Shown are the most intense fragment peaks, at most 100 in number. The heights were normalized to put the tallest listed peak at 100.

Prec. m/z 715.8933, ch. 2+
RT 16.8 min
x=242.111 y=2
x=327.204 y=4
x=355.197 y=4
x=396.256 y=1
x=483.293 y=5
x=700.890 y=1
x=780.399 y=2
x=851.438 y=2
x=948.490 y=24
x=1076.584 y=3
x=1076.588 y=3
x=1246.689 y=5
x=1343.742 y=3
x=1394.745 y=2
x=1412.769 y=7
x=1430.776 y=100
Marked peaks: 780.399 y(6), 851.438 y(7), 948.490 y(8), 1076.584 y(9), 1246.689 y(11), 1343.742 y(12), 242.111 b(3), 355.197 b(4), 483.293 b(5), 327.204 a(4), 1430.776 precursor
Matches:
* SPGLKPASQQVYR, secure, 99%
Chemical formula: C63H103N19O19
Calculated monoisotopic mass: 1429.7678 Da
Precursor error: +3.0 ppm
Backbone bonds with an ion: 7 of 12
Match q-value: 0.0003
Source protein: Zona occludens protein 1 (Tjp1, B9EHJ3)
Protein positions: 912-924
Protein's organism: Mus musculus
Measured neutral mass: 1429.772 Da
Termini: one end was not made by the enzyme
Residues whose order the peaks leave open: S8-R13

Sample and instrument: Species sampled: Mus musculus. The sample: material: bone marrow myeloma cells; treatment: immunoprecipitation with anti-YBX1 antibody; extract: YBX1 immunoprecipitate, in-gel trypsin digest. The digestion used trypsin. Instrument: Q Exactive HF; fragmentation: CID.